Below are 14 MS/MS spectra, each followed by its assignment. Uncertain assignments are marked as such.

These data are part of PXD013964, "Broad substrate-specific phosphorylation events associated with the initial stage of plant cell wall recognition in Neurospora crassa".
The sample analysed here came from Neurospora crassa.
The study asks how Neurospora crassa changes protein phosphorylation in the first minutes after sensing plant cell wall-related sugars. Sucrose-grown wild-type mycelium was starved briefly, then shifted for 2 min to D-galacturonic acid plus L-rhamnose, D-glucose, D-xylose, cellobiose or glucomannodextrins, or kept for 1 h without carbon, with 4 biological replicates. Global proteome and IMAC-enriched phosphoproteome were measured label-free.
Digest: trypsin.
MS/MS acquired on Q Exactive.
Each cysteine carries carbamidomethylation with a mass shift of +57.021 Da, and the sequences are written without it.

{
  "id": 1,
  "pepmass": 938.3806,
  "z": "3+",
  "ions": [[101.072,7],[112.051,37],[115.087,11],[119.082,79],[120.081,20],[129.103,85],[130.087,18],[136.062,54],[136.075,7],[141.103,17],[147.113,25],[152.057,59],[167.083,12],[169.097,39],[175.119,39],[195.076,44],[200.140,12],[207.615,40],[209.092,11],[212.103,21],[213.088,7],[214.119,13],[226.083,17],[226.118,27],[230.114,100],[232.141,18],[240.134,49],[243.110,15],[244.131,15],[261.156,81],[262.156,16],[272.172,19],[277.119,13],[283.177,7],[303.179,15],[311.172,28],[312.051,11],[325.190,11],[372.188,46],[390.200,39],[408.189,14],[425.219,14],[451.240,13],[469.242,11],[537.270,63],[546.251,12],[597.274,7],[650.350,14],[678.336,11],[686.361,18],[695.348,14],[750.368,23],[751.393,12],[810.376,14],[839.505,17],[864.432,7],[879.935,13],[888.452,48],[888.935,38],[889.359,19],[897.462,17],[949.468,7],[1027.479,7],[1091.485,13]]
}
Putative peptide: TQPAAANGNVDDTTDS[Phospho]QES[Phospho]TLFENK
ID confidence: 0.45
Could also be: TQPAAANGNVDDTT[Phospho]DSQES[Phospho]TLFENK - 0.15; TQPAAANGNVDDTT[Phospho]DS[Phospho]QESTLFENK - 0.05; TQPAAANGNVDDT[Phospho]TDSQES[Phospho]TLFENK - 0.05
Same sequence; the site is what is uncertain.
Precursor neutral mass: 2812.120 Da
Peak labels for the first candidate:
230.11: b2
129.10: y1-H2O
261.16: y2
537.27: y4
240.13: int PAA
372.19: y3-H2O
390.20: y3
311.17: int PAAA
147.11: y1
212.10: b2-H2O
120.08: F immonium
130.09: y1-NH3
243.11: int ANG
244.13: y2-NH3
650.35: y5
214.12: int AAA
751.39: y6
469.24: b5
101.07: Q immonium
949.47: y8-H3PO4
213.09: b2-NH3

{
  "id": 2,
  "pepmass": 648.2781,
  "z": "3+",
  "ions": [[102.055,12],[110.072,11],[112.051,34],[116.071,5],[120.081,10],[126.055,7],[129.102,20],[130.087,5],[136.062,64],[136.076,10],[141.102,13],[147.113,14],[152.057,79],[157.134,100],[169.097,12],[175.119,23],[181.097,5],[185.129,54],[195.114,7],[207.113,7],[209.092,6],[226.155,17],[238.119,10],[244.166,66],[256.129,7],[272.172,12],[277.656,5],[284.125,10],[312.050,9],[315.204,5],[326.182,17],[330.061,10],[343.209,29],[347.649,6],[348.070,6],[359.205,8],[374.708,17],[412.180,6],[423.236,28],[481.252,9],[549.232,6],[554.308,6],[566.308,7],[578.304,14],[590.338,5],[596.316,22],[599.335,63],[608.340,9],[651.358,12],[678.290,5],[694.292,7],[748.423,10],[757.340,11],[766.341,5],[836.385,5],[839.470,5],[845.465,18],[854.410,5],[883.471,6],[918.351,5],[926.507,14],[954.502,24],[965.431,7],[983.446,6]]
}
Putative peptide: ALEPADQHEEEPSS[Phospho]PAR
ID confidence: 0.65
Could also be: ALEPADQHEEEPS[Phospho]SPAR - 0.25
Same sequence; the site is what is uncertain.
Organism: Neurospora crassa
Precursor neutral mass: 1941.812 Da
Peak labels for the first candidate:
157.13: a2
185.13: b2
343.21: y3
175.12: y1
596.32: y6-H3PO4
326.18: y3-NH3
102.06: E immonium
110.07: H immonium
284.13: int PAD
694.29: y6
983.45: y9-H3PO4
347.65: y6(2+)
412.18: int PADQ
766.34: y14-H3PO4(2+)

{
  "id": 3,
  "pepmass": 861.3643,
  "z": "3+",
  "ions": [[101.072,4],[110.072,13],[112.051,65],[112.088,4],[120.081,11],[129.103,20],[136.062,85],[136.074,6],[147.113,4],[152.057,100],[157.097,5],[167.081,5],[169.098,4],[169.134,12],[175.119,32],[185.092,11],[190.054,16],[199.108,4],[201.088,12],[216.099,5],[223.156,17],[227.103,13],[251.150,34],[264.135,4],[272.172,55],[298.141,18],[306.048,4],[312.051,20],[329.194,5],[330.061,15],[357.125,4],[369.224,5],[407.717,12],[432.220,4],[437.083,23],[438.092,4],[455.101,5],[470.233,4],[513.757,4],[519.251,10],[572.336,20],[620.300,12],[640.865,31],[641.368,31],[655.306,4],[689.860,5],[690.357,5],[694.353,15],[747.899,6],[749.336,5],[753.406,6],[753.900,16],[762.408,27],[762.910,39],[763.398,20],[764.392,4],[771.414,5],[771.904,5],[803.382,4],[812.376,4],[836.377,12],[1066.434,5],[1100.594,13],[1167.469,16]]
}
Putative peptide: HLPATSSS[Phospho]PPSSSVTDDSETSGAER
ID confidence: 0.60
Could also be: HLPATSSSPPSSS[Phospho]VTDDSETSGAER - 0.10; HLPATSSSPPSS[Phospho]SVTDDSETSGAER - 0.05; HLPATSSSPPS[Phospho]SSVTDDSETSGAER - 0.05
Same sequence; the site is what is uncertain.
Organism: Neurospora crassa
Precursor neutral mass: 2581.071 Da
Peak labels for the first candidate:
251.15: b2
175.12: y1
223.16: a2
1167.47: y11
694.35: b7
110.07: H immonium
836.38: y8
620.30: y6
519.25: y5
749.34: y7
1066.43: y10
112.09: R-NH3 immonium
432.22: y4

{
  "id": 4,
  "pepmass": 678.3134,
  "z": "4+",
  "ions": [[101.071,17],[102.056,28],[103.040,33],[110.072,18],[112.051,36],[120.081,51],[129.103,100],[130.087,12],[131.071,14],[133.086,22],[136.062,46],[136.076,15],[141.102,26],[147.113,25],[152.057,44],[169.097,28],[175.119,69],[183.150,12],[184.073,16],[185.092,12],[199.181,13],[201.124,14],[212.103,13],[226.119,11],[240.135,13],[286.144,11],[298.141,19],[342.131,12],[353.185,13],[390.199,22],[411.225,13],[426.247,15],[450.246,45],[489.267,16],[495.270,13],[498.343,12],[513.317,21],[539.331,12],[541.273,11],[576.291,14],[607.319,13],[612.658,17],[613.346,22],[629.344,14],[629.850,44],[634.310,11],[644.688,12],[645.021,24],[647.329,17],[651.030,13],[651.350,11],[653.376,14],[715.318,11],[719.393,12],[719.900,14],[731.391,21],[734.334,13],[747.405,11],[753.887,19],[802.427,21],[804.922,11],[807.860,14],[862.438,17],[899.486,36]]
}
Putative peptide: GEKGDSS[Phospho]AGSRPDSATEVPAELVNEK
ID confidence: 0.30
Could also be: GEKGDS[Phospho]SAGSRPDSATEVPAELVNEK - 0.30; GEKGDSSAGS[Phospho]RPDSATEVPAELVNEK - 0.10; GEKGDSSAGSRPDS[Phospho]ATEVPAELVNEK - 0.10
Same sequence; the site is what is uncertain.
Organism: Neurospora crassa
Precursor neutral mass: 2709.224 Da
Peak labels for the first candidate:
129.10: y1-H2O
450.25: y8(2+)
899.49: y8
102.06: E immonium
147.11: y1
390.20: y3
802.43: y7
731.39: y6
298.14: b3-NH3
489.27: y4
807.86: b17-H3PO4(2+)
130.09: y1-NH3

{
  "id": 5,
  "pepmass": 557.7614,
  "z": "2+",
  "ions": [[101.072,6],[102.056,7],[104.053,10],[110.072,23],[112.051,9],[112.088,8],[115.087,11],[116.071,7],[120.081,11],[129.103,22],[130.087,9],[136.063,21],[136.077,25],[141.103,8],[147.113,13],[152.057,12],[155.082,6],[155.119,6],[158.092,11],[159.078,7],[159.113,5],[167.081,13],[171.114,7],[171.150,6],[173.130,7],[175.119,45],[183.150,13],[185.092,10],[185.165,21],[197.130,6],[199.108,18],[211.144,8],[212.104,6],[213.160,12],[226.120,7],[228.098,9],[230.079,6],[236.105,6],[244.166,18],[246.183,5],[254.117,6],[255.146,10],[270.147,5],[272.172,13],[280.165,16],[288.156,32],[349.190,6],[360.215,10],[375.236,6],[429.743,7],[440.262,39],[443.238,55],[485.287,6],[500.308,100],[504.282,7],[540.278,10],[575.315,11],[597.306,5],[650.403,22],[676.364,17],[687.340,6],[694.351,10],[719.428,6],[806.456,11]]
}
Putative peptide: TGS[Phospho]LTAESLR
ID confidence: 0.95
Monoisotopic mass: 1113.5067 Da
Intensity explained: 15%
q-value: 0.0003
Organism: Neurospora crassa
Precursor neutral mass: 1113.508 Da
Order not fixed by the main ion series: T1-G2, S3-L4, S8-L9
Peak labels:
175.12: y1
676.36: y6
575.32: y5
158.09: y1-NH3
228.10: b3-H3PO4
112.09: R-NH3 immonium
429.74: y8-H3PO4(2+)
159.08: b2
504.28: y4
102.06: E immonium
375.24: y3

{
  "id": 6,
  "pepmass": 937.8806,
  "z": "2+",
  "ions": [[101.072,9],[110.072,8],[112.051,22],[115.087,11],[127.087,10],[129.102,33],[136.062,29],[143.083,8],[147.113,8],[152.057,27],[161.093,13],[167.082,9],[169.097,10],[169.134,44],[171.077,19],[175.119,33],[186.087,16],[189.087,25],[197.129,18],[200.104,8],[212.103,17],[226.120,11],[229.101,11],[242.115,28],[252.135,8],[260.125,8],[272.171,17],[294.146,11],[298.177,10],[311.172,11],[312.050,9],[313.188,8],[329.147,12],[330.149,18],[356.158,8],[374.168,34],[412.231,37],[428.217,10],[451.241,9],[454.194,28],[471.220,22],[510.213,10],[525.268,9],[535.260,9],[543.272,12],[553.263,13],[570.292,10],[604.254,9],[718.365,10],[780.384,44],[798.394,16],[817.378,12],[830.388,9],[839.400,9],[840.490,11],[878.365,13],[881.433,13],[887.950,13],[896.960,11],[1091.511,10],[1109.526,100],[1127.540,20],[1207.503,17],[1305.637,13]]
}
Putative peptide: TSANPVPMTPAS[Phospho]MPAS[Phospho]R
ID confidence: 0.50
Could also be: TSANPVPMT[Phospho]PASMPAS[Phospho]R - 0.45
Same sequence; the site is what is uncertain.
Organism: Neurospora crassa
Precursor neutral mass: 1873.747 Da
Peak labels for the first candidate:
780.38: b8-H2O
412.23: y4-H3PO4
374.17: b4
175.12: y1
242.12: b3-H2O
454.19: b5-NH3
189.09: b2
471.22: b5
171.08: b2-H2O
330.15: int PMT
1207.50: y11-H3PO4
798.39: b8
553.26: b6-NH3
881.43: b9-H2O
878.37: y8-H3PO4
161.09: a2
543.27: y5-H3PO4
311.17: int NPV
510.21: y4
570.29: b6
604.25: y11-H3PO4(2+)
356.16: b4-H2O
260.13: b3

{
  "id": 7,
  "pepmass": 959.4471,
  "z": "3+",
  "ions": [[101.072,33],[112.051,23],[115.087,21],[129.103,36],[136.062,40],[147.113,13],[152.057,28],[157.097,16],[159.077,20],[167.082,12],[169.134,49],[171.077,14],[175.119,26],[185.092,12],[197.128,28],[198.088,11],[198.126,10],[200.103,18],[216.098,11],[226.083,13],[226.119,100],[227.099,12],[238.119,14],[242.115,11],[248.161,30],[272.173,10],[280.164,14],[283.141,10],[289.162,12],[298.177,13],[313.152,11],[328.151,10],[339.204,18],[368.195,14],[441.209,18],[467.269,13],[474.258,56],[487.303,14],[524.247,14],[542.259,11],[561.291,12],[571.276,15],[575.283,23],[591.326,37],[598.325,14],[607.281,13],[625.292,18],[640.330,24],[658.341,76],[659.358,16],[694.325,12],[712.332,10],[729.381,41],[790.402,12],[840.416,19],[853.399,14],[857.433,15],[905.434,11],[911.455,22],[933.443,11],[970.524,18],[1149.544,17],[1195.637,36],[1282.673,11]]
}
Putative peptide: TGGPQTTSPAAQSTAS[Phospho]ASPQIQAPSPETK
ID confidence: 0.30
Could also be: TGGPQTTS[Phospho]PAAQSTASASPQIQAPSPETK - 0.30; TGGPQTTSPAAQS[Phospho]TASASPQIQAPSPETK - 0.15; TGGPQTTSPAAQST[Phospho]ASASPQIQAPSPETK - 0.10
Same sequence; the site is what is uncertain.
Organism: Neurospora crassa
Precursor neutral mass: 2875.319 Da
Peak labels for the first candidate:
658.34: y6
474.26: y4
729.38: y7
1195.64: y11
129.10: y1-H2O
101.07: Q immonium
248.16: y2
640.33: y6-H2O
159.08: b2
840.42: y8-NH3
339.20: int PQI
441.21: b5
625.29: b7-H2O
970.52: y9
857.43: y8
598.33: y11(2+)
524.25: b6-H2O
368.20: int PAAQ
147.11: y1
561.29: y5
542.26: b6
216.10: b3
1282.67: y12
313.15: b4
198.09: b3-H2O
328.15: int PET
712.33: b8-H2O
283.14: int GPQ

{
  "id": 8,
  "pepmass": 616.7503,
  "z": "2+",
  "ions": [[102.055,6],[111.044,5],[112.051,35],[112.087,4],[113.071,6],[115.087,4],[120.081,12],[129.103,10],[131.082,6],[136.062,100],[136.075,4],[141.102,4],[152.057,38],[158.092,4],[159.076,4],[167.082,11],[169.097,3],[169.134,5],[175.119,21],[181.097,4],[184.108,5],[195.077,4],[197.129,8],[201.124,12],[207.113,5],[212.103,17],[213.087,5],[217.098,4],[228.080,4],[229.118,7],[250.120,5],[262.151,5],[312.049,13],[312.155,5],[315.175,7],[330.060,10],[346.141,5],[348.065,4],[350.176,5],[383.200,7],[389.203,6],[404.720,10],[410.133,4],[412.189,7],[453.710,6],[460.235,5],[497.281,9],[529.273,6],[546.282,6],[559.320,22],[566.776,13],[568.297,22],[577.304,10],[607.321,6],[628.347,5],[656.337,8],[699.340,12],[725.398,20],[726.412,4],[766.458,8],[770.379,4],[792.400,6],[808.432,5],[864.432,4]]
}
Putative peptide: VET[Phospho]PS[Phospho]PSISR
ID confidence: 0.99
Monoisotopic mass: 1231.4887 Da
Intensity explained: 20%
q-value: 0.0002
Organism: Neurospora crassa
Precursor neutral mass: 1231.486 Da
Order not fixed by the main ion series: V1-E2, P4-S5, P6-I8
Peak labels:
559.32: y5
175.12: y1
725.40: y7-H3PO4
201.12: a2
229.12: b2
412.19: y7(2+)
453.71: y8-H3PO4(2+)
102.06: E immonium
312.16: b3-H3PO4
262.15: y2
628.35: y6-H3PO4
112.09: R-NH3 immonium
410.13: b3
158.09: y1-NH3

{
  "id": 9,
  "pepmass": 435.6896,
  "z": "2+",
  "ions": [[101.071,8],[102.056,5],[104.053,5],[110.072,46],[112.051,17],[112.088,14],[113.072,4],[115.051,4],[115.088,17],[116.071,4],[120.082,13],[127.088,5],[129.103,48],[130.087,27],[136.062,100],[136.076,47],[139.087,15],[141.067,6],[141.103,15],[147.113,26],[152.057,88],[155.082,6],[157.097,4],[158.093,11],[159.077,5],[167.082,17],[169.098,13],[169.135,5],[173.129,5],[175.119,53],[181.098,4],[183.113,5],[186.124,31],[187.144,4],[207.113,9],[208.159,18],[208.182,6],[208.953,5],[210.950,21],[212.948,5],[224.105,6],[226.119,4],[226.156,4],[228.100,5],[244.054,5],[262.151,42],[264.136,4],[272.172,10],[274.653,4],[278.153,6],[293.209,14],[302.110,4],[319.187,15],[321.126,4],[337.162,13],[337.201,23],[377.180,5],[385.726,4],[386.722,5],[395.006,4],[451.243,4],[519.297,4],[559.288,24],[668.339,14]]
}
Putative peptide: KPESS[Phospho]SR
ID confidence: 0.25
Could also be: KPES[Phospho]SSR - 0.20; NVS[Phospho]IDSR - 0.20
Precursor neutral mass: 869.365 Da
Peak labels for the first candidate:
175.12: y1
262.15: y2
112.09: R-NH3 immonium
158.09: y1-NH3
102.06: E immonium
226.16: b2

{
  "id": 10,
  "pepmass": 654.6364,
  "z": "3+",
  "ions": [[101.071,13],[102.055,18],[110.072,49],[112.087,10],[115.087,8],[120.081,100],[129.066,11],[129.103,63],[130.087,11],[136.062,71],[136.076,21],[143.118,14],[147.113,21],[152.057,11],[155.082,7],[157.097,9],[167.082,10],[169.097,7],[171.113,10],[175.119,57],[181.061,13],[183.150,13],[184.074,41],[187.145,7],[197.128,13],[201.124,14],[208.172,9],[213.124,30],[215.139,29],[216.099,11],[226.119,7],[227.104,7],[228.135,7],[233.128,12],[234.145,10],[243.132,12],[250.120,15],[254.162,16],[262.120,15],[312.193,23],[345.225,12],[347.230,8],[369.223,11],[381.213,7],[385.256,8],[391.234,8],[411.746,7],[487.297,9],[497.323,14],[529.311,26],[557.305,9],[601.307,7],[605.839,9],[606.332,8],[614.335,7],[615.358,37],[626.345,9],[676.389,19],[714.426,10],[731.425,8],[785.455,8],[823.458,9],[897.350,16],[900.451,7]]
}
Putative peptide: [Acetyl]-AVVITS[Phospho]DDDTFFGSPLR
ID confidence: 0.35
Could also be: [Acetyl]-AVVITSDDDT[Phospho]FFGSPLR - 0.30; [Acetyl]-AVVIT[Phospho]SDDDTFFGSPLR - 0.25
Same sequence; the site is what is uncertain.
Organism: Neurospora crassa
Precursor neutral mass: 1960.887 Da
Peak labels for the first candidate:
120.08: F immonium
175.12: y1
213.12: b2
529.31: y5
312.19: b3
676.39: y6
112.09: R-NH3 immonium
823.46: y7
385.26: y3
228.14: y4-NH3(2+)

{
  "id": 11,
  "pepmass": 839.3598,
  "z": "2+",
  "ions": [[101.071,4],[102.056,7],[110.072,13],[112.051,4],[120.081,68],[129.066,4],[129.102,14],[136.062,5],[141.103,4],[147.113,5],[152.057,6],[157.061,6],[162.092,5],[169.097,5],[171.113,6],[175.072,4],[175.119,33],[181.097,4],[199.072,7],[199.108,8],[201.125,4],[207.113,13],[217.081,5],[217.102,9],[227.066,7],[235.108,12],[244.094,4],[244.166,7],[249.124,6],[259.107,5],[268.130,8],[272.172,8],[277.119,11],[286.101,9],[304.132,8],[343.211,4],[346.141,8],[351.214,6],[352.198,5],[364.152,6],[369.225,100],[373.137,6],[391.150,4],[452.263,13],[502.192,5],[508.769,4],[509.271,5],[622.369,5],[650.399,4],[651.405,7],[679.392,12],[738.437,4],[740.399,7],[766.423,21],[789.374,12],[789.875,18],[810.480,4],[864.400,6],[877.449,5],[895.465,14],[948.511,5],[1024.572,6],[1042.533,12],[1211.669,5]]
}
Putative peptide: FSSSEFESGGLT[Phospho]PPR
ID confidence: 0.99
Monoisotopic mass: 1676.7083 Da
Intensity explained: 64%
Organism: Neurospora crassa
Precursor neutral mass: 1676.705 Da
Order not fixed by the main ion series: F1-S2, S3-E7, S8-T12
Peak labels:
369.23: y3
120.08: F immonium
175.12: y1
766.42: y8-H3PO4
895.47: y9-H3PO4
207.11: a2
452.26: y4-H3PO4
235.11: b2
679.39: y7-H3PO4
1042.53: y10-H3PO4
277.12: int EF
304.13: b3-H2O
346.14: int SEF-H2O
272.17: y2
102.06: E immonium
199.07: int SE-H2O
364.15: int SEF
864.40: y8
351.21: y3-H2O
171.11: int GL
249.12: int EF-CO
157.06: int SS-H2O
622.37: y6-H3PO4
352.20: y3-NH3
217.08: int SE
259.11: int EF-H2O
175.07: int SS

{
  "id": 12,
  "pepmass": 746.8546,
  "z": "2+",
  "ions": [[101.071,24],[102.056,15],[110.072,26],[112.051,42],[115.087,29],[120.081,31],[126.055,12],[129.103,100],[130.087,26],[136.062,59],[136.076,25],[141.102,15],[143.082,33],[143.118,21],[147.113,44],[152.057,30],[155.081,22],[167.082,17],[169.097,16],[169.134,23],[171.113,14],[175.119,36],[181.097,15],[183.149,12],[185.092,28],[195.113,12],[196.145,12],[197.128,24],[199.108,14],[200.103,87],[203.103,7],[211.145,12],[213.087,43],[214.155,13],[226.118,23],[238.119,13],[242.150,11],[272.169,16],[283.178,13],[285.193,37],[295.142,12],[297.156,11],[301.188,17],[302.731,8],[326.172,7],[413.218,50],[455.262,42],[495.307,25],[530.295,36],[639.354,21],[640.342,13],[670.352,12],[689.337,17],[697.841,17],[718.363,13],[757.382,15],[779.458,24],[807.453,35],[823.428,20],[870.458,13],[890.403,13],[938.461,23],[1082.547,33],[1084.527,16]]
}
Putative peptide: AAGLPDISAS[Phospho]PAQSK
ID confidence: 0.80
Could also be: AAGLPDIS[Phospho]ASPAQSK - 0.15
Same sequence; the site is what is uncertain.
Organism: Neurospora crassa
Precursor neutral mass: 1491.695 Da
Peak labels for the first candidate:
129.10: y1-H2O
200.10: b3
147.11: y1
530.30: y5
1082.55: y11-H3PO4
143.08: b2
115.09: a2
130.09: y1-NH3
101.07: Q immonium
757.38: y8-H3PO4
870.46: y9-H3PO4
670.35: y7-H3PO4
297.16: int PAQ
242.15: int AGL
326.17: int LPD

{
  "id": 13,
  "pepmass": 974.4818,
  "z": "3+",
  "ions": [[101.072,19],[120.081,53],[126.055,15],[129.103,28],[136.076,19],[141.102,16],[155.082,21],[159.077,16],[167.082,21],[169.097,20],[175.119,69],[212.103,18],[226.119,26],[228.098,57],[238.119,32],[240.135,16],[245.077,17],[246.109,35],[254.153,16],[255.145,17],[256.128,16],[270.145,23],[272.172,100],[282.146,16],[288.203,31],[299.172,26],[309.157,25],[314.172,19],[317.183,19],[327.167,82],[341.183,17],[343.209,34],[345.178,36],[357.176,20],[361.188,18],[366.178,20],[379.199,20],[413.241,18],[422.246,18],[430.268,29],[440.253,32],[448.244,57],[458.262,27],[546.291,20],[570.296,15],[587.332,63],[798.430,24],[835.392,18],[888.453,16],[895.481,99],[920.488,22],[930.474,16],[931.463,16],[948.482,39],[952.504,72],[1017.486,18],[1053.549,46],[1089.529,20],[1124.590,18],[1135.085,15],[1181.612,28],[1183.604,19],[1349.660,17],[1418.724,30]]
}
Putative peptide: TGSVLPPPSPSASNLPS[Phospho]AGATGPPNPFAPR
ID confidence: 0.80
Could also be: TGSVLPPPS[Phospho]PSASNLPSAGATGPPNPFAPR - 0.10
Same sequence; the site is what is uncertain.
Organism: Neurospora crassa
Precursor neutral mass: 2920.424 Da
Peak labels for the first candidate:
272.17: y2
895.48: y8
327.17: b4-H2O
952.50: y9
175.12: y1
587.33: y5
448.24: y8(2+)
228.10: b3-H2O
120.08: F immonium
1053.55: y10
345.18: b4
246.11: b3
343.21: y3
440.25: b5-H2O
238.12: int PSA-H2O
1418.72: y15-H3PO4
430.27: a5
1181.61: y12
458.26: b5
309.16: int PPN
798.43: y7
155.08: int GP
379.20: int PPPS
169.10: int AP
366.18: int GPPN
1183.60: y25-H3PO4(2+)
317.18: a4
1124.59: y11
212.10: int PN
255.15: y2-NH3
282.15: int PPS
141.10: int AP-CO
256.13: int PSA
159.08: b2
1135.09: y24-H3PO4(2+)

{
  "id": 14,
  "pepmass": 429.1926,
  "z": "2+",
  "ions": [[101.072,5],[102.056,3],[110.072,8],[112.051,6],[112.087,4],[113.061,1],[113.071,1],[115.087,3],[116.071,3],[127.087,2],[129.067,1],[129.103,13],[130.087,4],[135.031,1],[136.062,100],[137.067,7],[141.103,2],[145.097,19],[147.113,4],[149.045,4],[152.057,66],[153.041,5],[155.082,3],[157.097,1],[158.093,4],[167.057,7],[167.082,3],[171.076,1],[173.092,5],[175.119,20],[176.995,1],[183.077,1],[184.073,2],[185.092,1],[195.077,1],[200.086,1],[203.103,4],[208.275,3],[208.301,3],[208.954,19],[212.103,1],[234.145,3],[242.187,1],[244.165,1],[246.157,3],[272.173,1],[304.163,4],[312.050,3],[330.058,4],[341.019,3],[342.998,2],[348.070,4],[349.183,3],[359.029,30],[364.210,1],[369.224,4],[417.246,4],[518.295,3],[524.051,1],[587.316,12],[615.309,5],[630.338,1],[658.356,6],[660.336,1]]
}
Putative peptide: TAS[Phospho]TLER
ID confidence: 0.98
Monoisotopic mass: 856.3692 Da
Intensity explained: 19%
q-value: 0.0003
Organism: Neurospora crassa
Precursor neutral mass: 856.371 Da
Order not fixed by the main ion series: T1-A2
Peak labels:
175.12: y1
145.10: a2
587.32: y5-H3PO4
658.36: y6-H3PO4
173.09: b2
158.09: y1-NH3
417.25: y3
304.16: y2
112.09: R-NH3 immonium
518.30: y4
102.06: E immonium
155.08: b2-H2O